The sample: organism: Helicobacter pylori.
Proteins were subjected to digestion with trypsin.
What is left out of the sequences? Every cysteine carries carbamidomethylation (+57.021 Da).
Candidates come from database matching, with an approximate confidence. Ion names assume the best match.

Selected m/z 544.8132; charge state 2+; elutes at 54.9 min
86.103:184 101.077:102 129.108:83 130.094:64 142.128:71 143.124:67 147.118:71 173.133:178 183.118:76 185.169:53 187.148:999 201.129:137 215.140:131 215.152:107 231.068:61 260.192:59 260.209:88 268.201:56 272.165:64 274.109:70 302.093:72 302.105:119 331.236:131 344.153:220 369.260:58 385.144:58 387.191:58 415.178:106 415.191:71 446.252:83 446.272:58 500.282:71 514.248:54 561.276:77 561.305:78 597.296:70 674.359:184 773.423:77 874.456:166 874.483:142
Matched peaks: 260.192: y2; 331.236: y3; 446.252: y4; 561.276: y5; 674.359: y6; 773.423: y7; 874.483: y8; 215.140: b2; 302.093: int. DDA; 415.178: int. IDDA
Proposed sequence: TLTVIDDALK - near certain, 99%
Modifications: none
Calculated mass: 1087.6125 Da
Precursor mass error: -0.6 ppm
Matched intensity: 23%
Protein's organism: Helicobacter pylori
Stretches of unproven order: T1-L2, L9-K10